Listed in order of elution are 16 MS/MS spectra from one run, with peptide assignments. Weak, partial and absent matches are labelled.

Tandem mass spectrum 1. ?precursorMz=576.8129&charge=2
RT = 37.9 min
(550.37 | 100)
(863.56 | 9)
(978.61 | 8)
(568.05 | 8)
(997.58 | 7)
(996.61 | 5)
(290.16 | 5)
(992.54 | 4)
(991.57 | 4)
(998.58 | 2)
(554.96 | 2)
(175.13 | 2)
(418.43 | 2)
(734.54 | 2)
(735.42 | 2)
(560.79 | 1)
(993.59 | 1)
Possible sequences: {"[TMTpro]-INTTEDR": "75%"}
Neutral mass: 1151.611 Da
Explained peaks: 175.13 -> y1+, 290.16 -> y2+, 418.43 -> b1+, 734.54 -> b4+, 863.56 -> b5+, 978.61 -> b6+, 568.05 -> p-H2O++

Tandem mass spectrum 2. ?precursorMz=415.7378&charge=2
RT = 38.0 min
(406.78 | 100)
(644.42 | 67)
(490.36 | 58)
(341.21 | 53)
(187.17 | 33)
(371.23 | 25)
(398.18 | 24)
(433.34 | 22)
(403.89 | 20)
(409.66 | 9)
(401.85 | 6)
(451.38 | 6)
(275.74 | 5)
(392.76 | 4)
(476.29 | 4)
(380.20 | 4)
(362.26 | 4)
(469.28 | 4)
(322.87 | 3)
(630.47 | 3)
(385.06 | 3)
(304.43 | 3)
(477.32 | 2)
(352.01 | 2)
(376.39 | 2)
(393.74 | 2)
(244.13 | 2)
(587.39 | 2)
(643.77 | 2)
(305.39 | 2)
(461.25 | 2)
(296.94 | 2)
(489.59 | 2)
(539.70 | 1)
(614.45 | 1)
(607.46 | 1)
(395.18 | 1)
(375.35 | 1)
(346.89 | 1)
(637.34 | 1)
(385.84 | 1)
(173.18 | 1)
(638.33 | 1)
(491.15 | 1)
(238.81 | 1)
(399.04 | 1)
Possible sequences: {"[TMTpro]-GAGPGPA": "80%"}
Neutral mass: 829.461 Da
Explained peaks: 187.17 -> y2+, 341.21 -> y4+, 398.18 -> y5+, 469.28 -> y6+, 362.26 -> b1+, 433.34 -> b2+, 490.36 -> b3+, 644.42 -> b5+, 380.20 -> y5-H2O+, 406.78 -> p-H2O++, 399.04 -> y5+ iso1

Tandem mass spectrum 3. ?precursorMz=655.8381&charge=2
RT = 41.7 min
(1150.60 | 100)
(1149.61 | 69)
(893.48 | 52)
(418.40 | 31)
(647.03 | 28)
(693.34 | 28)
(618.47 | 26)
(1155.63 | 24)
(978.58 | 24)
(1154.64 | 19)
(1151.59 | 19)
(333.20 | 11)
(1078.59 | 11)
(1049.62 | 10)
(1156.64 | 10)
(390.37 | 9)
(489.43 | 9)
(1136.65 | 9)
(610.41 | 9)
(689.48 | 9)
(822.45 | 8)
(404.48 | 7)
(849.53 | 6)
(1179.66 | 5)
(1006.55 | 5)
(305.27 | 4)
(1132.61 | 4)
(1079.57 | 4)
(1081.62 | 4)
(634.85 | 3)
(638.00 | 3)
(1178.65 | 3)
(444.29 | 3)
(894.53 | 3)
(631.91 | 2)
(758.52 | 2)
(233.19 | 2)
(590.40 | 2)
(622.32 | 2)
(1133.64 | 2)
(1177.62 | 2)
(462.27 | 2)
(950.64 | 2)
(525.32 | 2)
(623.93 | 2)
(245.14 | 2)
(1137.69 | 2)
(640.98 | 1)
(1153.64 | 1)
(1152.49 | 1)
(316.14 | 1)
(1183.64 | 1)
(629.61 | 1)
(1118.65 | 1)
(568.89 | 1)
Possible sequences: {"[TMTpro]-LM[Oxidation]AGEAADGR": "40%"}
Neutral mass: 1309.662 Da
Explained peaks: 489.43 -> y5+, 893.48 -> y9+, 693.34 -> b4+, 822.45 -> b5+, 1136.65 -> b9+, 1118.65 -> b9-H2O+, 390.37 -> a1+, 418.40 -> b1+ or y4+, 618.47 -> y6+ or b3-H2O+, 647.03 -> p-H2O++, 894.53 -> y9+ iso1, 1137.69 -> b9+ iso1

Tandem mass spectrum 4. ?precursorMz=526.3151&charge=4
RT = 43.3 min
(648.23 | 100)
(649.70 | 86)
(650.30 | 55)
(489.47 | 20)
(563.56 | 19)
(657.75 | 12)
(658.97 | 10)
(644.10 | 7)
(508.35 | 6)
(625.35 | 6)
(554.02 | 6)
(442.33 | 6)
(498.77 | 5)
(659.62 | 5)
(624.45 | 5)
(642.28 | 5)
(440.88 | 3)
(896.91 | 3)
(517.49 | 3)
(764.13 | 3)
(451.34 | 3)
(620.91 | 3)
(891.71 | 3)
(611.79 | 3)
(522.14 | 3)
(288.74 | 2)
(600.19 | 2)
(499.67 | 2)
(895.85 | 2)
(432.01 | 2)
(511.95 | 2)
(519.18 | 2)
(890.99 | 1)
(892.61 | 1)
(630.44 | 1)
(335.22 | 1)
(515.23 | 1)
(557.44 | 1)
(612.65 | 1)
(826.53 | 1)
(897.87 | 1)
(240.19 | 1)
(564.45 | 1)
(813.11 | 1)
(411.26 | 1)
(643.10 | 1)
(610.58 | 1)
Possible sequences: {"[TMTpro]-RDASQDEIK[TMTpro]K[TMTpro]": "90%"}
Calculated monoisotopic mass: 2101.2313 Da | Bond coverage: 6 of 9 | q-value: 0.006 | From protein: Chaperone protein DnaJ (dnaJ, A0A5P2B9B2) | Organism: Streptomyces venezuelae | Neutral mass: 2101.231 Da
Explained peaks: 451.34 -> y1+, 442.33 -> y2++, 563.56 -> y4++, 620.91 -> y5++, 764.13 -> y8++, 288.74 -> b2++, 489.47 -> b6++, 554.02 -> b7++

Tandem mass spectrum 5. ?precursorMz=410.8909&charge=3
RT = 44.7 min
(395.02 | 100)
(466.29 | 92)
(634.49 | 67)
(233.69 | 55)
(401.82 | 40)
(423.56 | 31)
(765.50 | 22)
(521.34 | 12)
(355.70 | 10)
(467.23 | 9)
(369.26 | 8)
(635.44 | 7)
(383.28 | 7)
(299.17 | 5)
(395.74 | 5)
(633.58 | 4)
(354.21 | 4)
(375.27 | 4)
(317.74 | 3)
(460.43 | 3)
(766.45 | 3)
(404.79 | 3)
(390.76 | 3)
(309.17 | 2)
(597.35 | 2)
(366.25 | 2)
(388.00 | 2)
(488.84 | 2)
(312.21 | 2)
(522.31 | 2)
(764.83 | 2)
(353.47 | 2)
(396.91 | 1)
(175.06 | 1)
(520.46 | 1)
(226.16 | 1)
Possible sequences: {"[TMTpro]-TDLMPGHR": "95%"}
Calculated monoisotopic mass: 1229.6511 Da | Bond coverage: 5 of 7 | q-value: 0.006 | Neutral mass: 1229.651 Da
Explained peaks: 312.21 -> y2+, 369.26 -> y3+, 466.29 -> y4+, 233.69 -> y4++, 597.35 -> y5+, 299.17 -> y5++, 355.70 -> y6++, 521.34 -> b2+, 634.49 -> b3+, 765.50 -> b4+, 383.28 -> b4++, 460.43 -> b6++, 467.23 -> y4+ iso1, 522.31 -> b2+ iso1, 635.44 -> b3+ iso1, 766.45 -> b4+ iso1

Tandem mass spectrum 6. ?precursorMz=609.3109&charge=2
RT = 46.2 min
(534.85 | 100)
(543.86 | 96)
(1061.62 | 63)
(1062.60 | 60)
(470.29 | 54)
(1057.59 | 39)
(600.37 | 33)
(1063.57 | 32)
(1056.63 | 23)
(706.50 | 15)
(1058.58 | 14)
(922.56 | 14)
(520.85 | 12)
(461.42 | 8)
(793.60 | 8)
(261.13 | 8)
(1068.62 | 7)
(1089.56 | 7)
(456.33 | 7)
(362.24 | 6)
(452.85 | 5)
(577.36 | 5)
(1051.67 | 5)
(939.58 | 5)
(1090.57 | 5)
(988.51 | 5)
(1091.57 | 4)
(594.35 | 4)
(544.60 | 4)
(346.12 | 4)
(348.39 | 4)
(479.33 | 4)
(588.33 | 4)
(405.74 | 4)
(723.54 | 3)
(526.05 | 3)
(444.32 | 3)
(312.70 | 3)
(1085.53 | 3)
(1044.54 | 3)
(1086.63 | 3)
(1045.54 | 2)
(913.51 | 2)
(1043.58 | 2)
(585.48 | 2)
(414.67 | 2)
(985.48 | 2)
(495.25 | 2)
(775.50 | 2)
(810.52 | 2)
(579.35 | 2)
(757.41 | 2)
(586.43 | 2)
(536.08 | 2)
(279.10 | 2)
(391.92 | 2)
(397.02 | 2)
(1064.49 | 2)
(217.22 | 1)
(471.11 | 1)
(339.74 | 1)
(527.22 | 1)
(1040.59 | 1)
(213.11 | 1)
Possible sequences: {"[TMTpro]-RYVSEEM": "90%"}
Calculated monoisotopic mass: 1216.6083 Da | Bond coverage: 6 of 6 | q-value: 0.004 | From protein: UTP--glucose-1-phosphate uridylyltransferase (galU, A0A5P2AVY5) | Organism: Streptomyces venezuelae | Neutral mass: 1216.607 Da
Explained peaks: 279.10 -> y2+, 495.25 -> y4+, 594.35 -> y5+, 461.42 -> b1+, 723.54 -> b3+, 810.52 -> b4+, 939.58 -> b5+, 470.29 -> b5++, 1068.62 -> b6+, 534.85 -> b6++, 261.13 -> y2-H2O+, 706.50 -> b3-NH3+, 793.60 -> b4-NH3+, 922.56 -> b5-NH3+, 1051.67 -> b6-NH3+, 600.37 -> p-H2O++

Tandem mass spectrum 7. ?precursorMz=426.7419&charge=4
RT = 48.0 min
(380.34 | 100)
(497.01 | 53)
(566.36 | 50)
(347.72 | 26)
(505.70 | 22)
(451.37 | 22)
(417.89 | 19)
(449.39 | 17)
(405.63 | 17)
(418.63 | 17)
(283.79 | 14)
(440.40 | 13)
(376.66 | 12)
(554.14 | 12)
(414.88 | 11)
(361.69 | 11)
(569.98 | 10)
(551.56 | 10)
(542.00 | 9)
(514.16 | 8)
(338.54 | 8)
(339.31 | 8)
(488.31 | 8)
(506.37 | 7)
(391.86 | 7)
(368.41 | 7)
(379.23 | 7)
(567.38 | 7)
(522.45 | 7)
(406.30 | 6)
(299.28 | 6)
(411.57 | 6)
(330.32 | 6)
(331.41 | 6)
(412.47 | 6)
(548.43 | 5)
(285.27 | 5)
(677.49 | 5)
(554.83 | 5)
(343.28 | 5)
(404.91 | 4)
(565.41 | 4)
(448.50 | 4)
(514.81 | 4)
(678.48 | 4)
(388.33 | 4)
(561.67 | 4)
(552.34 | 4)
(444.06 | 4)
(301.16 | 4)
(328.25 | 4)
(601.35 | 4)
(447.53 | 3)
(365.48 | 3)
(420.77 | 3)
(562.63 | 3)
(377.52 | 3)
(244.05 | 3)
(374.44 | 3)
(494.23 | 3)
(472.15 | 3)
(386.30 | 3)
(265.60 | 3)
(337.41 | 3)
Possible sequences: {"[TMTpro]-YENVSIQDK[TMTpro]": "90%"}
Calculated monoisotopic mass: 1702.9387 Da | Bond coverage: 6 of 8 | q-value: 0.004 | From protein: Succinate dehydrogenase flavoprotein subunit (DEJ46_14895, A0A5P2ARP6) | Organism: Streptomyces venezuelae | Neutral mass: 1702.938 Da
Explained peaks: 451.37 -> y1+, 566.36 -> y2+, 283.79 -> y2++, 347.72 -> y3++, 554.14 -> y7++, 405.63 -> b4++, 449.39 -> b5++, 505.70 -> b6++, 569.98 -> b7++, 440.40 -> b5-H2O++ or a1+, 497.01 -> b6-H2O++ or y6++, 567.38 -> y2+ iso1

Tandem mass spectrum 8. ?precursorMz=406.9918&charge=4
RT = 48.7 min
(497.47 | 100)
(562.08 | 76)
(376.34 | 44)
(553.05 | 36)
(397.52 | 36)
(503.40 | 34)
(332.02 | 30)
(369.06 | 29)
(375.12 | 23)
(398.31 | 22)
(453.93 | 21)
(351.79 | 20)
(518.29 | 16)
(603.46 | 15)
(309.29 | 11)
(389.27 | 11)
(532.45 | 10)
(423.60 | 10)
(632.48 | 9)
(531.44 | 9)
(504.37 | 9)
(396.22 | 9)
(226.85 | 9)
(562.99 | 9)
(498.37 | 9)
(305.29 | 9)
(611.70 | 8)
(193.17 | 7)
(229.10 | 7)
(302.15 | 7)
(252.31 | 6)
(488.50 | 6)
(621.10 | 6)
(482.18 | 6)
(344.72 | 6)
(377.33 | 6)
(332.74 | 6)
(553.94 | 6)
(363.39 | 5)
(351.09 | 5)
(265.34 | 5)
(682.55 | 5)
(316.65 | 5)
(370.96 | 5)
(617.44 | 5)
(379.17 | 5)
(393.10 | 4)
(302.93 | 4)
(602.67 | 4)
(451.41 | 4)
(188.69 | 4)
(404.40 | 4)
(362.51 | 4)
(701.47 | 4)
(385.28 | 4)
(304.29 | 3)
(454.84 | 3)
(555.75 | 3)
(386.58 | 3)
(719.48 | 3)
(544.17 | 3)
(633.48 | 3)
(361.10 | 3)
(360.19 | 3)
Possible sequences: {"[TMTpro]-VVESLDRHPLR": "90%"}
Calculated monoisotopic mass: 1623.9381 Da | Bond coverage: 6 of 10 | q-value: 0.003 | From protein: Alpha-1,4-glucan:maltose-1-phosphate maltosyltransferase (glgE, A0A5P2AQ69) | Organism: Streptomyces venezuelae | Neutral mass: 1623.938 Da
Explained peaks: 385.28 -> y3+, 397.52 -> y6++, 453.93 -> y7++, 497.47 -> y8++, 332.02 -> y8+++, 562.08 -> y9++, 375.12 -> y9+++, 404.40 -> b1+, 503.40 -> b2+, 632.48 -> b3+, 719.48 -> b4+, 376.34 -> a1+, 611.70 -> y10++ or b8-H2O++, 504.37 -> b2+ iso1, 633.48 -> b3+ iso1

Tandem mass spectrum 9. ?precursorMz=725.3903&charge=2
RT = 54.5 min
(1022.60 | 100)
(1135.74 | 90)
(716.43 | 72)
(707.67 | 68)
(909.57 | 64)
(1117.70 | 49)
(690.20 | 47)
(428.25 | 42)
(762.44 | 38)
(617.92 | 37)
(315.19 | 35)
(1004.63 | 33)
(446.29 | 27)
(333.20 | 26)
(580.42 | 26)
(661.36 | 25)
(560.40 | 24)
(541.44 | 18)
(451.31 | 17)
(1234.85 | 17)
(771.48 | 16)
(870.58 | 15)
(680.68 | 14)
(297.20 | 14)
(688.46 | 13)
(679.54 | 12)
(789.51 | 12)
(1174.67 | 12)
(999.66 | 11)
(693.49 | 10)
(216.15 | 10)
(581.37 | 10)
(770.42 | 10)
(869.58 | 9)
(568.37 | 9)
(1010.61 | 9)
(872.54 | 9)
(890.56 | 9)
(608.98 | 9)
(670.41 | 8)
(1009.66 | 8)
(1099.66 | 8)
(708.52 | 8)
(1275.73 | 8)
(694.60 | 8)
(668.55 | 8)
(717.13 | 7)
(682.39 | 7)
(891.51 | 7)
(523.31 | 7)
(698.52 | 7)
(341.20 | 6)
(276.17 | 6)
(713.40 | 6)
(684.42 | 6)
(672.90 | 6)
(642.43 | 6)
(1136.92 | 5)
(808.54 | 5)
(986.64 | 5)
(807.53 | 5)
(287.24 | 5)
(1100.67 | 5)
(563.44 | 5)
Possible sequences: no confident match
Neutral mass: 1448.766 Da

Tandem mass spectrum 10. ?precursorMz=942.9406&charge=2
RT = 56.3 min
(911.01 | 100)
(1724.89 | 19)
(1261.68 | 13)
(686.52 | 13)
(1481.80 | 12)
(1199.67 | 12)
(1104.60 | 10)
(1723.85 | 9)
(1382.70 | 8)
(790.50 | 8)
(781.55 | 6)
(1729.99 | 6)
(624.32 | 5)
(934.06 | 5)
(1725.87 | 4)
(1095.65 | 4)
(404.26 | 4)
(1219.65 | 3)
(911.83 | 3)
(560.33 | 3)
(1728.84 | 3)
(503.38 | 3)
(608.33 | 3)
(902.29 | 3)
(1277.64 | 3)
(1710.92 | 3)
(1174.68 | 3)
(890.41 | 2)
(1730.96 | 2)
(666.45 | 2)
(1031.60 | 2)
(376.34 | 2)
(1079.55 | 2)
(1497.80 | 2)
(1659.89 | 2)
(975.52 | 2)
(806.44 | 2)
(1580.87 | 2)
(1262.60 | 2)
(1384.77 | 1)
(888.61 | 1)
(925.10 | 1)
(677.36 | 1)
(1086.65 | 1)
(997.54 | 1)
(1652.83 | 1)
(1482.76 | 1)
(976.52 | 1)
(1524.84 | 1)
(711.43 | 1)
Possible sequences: {"[TMTpro]-GM[Oxidation]DSPTADIANMGER": "90%"}
Calculated monoisotopic mass: 1883.8678 Da | Bond coverage: 6 of 14 | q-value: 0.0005 | From protein: Probable cytosol aminopeptidase (pepA, A0A5P2BC10) | Organism: Streptomyces venezuelae | Neutral mass: 1883.867 Da
Explained peaks: 677.36 -> y6+, 1174.68 -> y11+, 1261.68 -> y12+, 624.32 -> b3+, 711.43 -> b4+, 1095.65 -> b8+, 1524.84 -> b12+, 1710.92 -> b14+, 790.50 -> y7+ or b5-H2O+, 934.06 -> p-H2O++, 1262.60 -> y12+ iso1

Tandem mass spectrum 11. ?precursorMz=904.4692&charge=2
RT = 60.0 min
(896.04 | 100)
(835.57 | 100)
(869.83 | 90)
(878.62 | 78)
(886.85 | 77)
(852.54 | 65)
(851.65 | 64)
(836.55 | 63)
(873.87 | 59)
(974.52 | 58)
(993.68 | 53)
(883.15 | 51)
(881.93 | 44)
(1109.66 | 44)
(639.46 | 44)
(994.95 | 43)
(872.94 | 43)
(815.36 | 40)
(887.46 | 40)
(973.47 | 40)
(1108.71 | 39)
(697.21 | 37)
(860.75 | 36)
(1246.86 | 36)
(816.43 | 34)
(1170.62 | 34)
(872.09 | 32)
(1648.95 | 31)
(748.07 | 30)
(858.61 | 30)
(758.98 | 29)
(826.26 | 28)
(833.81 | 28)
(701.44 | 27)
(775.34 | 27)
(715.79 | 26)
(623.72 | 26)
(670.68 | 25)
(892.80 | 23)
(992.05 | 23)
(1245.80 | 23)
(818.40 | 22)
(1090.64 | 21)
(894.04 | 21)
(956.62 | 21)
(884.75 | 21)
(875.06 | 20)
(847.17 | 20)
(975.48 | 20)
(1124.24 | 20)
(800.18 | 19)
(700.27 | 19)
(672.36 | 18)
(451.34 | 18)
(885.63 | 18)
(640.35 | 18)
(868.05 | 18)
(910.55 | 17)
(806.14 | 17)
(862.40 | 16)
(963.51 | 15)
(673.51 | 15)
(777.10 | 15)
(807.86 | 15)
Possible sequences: unknown
Neutral mass: 1806.924 Da

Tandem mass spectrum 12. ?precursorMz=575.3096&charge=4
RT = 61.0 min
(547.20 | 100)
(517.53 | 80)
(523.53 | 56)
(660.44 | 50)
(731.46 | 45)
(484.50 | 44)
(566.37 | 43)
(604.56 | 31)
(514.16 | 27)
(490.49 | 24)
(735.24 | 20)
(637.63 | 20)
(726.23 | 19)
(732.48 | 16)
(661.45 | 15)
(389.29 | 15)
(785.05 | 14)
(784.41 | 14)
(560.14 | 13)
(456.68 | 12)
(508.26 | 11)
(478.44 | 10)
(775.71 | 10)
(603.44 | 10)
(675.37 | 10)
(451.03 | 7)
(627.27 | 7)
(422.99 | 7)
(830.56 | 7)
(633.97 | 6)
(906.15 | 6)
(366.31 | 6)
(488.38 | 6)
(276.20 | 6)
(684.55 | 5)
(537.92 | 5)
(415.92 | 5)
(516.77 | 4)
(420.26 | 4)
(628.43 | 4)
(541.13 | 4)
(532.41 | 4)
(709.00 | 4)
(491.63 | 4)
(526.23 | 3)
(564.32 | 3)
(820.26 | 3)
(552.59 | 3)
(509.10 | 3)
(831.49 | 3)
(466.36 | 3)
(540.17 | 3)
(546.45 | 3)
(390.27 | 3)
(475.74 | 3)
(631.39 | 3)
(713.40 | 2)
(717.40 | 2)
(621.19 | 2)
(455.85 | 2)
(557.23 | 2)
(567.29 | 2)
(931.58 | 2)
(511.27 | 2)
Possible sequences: not identified
Neutral mass: 2297.209 Da

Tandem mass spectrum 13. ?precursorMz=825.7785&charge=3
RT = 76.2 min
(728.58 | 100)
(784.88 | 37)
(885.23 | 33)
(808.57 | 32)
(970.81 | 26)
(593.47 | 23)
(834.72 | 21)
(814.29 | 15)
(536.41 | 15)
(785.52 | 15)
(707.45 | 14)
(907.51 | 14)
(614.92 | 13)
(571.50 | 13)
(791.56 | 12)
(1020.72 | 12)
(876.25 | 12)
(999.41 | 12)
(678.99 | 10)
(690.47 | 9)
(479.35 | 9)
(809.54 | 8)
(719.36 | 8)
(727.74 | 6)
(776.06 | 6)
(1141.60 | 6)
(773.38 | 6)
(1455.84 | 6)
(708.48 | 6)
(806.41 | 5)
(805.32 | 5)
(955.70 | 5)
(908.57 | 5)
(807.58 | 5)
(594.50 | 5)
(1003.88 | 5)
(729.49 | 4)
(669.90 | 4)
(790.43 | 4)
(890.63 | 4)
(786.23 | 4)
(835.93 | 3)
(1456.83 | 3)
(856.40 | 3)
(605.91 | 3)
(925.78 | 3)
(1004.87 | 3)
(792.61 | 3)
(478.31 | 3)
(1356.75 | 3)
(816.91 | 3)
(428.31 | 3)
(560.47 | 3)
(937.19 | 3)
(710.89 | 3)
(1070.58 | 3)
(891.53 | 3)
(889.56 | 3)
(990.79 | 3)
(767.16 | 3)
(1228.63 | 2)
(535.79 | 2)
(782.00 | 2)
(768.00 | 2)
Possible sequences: unidentified
Neutral mass: 2474.314 Da

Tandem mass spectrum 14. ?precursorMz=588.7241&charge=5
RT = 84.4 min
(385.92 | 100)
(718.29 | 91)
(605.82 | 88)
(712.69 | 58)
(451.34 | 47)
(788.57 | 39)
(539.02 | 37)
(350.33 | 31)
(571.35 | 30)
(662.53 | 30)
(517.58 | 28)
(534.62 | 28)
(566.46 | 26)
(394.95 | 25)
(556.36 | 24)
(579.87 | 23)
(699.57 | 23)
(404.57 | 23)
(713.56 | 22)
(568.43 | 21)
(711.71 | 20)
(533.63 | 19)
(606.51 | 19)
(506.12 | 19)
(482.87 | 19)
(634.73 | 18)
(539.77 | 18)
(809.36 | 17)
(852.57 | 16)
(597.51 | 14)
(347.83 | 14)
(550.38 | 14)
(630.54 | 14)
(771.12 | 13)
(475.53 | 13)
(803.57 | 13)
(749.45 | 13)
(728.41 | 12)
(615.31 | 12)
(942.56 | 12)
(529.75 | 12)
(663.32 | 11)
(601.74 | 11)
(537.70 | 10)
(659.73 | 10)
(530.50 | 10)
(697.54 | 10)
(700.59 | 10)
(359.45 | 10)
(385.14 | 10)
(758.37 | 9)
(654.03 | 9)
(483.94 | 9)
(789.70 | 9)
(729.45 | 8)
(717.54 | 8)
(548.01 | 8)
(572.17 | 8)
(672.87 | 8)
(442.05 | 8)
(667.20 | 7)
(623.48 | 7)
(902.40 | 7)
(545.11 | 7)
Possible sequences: {"[TMTpro]-VLISAPASDEDITIVM[Oxidation]GVNQDK[TMTpro]": "95%"}
Calculated monoisotopic mass: 2938.5818 Da | Bond coverage: 8 of 21 | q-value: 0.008 | From protein: Type I glyceraldehyde-3-phosphate dehydrogenase (gap, A0A5P2AXH1) | Organism: Streptomyces venezuelae | Neutral mass: 2938.584 Da
Explained peaks: 451.34 -> y1+, 566.46 -> y2+, 605.82 -> y8++, 662.53 -> y9++, 517.58 -> b2+, 630.54 -> b3+, 717.54 -> b4+, 788.57 -> b5+, 809.36 -> b13++, 699.57 -> b4-H2O+, 700.59 -> b4-H2O+ iso1, 789.70 -> b5+ iso1

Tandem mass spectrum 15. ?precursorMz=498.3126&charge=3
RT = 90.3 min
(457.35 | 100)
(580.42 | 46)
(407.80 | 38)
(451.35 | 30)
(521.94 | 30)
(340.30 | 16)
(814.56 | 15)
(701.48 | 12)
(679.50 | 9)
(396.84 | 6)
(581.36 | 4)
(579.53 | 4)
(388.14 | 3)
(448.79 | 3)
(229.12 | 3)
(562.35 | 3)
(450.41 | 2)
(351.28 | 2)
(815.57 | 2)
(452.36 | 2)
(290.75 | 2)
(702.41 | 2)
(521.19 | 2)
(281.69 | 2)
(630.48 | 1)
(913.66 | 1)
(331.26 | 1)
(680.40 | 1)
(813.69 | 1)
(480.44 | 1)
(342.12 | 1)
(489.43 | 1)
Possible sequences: {"[TMTpro]-EVAPLVEK[TMTpro]": "90%"}
Calculated monoisotopic mass: 1491.9158 Da | Bond coverage: 4 of 7 | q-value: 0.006 | From protein: Non-ribosomal peptide synthetase condensation domain protein (DEJ46_21870, A0A5P2AT05) | Organism: Streptomyces venezuelae | Neutral mass: 1491.916 Da
Explained peaks: 451.35 -> y1+, 580.42 -> y2+, 679.50 -> y3+, 340.30 -> y3++, 396.84 -> y4++, 701.48 -> b4+, 351.28 -> b4++, 814.56 -> b5+, 407.80 -> b5++, 913.66 -> b6+, 457.35 -> b6++, 562.35 -> y2-H2O+, 452.36 -> y1+ iso1, 581.36 -> y2+ iso1, 680.40 -> y3+ iso1, 702.41 -> b4+ iso1, 815.57 -> b5+ iso1

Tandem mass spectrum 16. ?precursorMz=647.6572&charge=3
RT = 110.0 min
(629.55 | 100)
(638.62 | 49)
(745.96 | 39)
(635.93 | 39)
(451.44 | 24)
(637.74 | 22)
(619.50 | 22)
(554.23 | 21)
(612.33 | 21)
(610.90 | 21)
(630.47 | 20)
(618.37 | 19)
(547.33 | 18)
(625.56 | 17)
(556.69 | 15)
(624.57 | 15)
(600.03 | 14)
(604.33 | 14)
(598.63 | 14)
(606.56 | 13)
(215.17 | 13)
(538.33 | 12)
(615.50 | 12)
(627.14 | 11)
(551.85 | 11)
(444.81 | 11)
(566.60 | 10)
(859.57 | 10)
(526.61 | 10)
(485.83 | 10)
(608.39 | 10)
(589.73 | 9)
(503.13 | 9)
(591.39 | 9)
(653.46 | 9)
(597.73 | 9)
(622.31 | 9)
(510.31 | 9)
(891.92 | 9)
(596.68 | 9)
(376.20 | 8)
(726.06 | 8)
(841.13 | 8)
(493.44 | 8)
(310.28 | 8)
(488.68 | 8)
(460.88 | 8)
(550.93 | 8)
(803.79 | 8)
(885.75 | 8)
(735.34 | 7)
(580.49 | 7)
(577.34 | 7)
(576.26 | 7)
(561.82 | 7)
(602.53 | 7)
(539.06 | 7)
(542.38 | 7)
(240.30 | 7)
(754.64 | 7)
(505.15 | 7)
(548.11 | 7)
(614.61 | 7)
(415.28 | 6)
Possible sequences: not identified
Neutral mass: 1939.950 Da

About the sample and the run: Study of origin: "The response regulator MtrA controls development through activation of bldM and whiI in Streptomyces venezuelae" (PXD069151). Material from Streptomyces venezuelae was analysed. Conditions of this sample: strain: NRRL B-65442; material: mycelium from agar colonies; time: 5 days; mixed channels: wild type and mtrA deletion, each on MYM agar and R2YE agar; genome: NZ_CP018074.1. Proteolytic enzyme: trypsin. Instrument = Orbitrap Eclipse; fragmentation = CID. MS2 resolution: low (0.5 m/z tolerance).